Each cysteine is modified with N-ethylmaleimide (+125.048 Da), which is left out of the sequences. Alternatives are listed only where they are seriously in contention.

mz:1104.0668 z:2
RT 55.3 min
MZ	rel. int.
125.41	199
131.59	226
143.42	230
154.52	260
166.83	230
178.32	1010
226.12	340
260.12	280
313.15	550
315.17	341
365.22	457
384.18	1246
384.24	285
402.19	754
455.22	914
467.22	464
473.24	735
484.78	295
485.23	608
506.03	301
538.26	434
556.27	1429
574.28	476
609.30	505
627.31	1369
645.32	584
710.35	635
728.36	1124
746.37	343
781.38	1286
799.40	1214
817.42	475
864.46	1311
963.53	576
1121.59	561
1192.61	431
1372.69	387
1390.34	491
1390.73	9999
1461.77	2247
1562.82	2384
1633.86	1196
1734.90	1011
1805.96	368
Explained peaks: y3 +FAK = 365.22, y9 = 864.46, y10 +V = 963.53, y12 +SA = 1121.59, y13 +A = 1192.61, y15 +PT = 1390.73, y16 +A = 1461.77, y17 +T = 1562.82, y18 +A = 1633.86, y19 +T = 1734.90, y20 +A = 1805.96, b3 +SAT = 260.12, b5 +AA = 402.19, b6 +A = 473.24, b7 +T = 574.28, b8 +A = 645.32, b9 +T = 746.37, b10 +A = 817.42, b4-H2O = 313.15, b5-H2O = 384.18, b6-H2O = 455.22, b7-H2O = 556.27, b8-H2O = 627.31, b9-H2O = 728.36, b10-H2O = 799.40, internal ATAA = 315.17
Peptide candidates:
#1 SATAAATATAPTASAVGAQATAFAK	99%
Mods: none; Elemental formula: C94H155N27O34; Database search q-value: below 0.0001; Protein match: Mitochondrial import inner membrane translocase subunit TIM23 (FGENESH: predicted gene_1.719, A0A0K3C7Q2); Location: 134-158; Measured neutral mass: 2206.119 Da; Cleavage: one end was not made by the enzyme

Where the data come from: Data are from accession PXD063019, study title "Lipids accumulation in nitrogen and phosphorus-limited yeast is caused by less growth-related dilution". Organisms in this study: Yarrowia lipolytica and Rhodotorula toruloides. Sample details: strain: IFO0880; material: cells; method: label-free data-dependent acquisition, Orbitrap Fusion Lumos. Proteolysis: trypsin. The fragments were produced by HCD.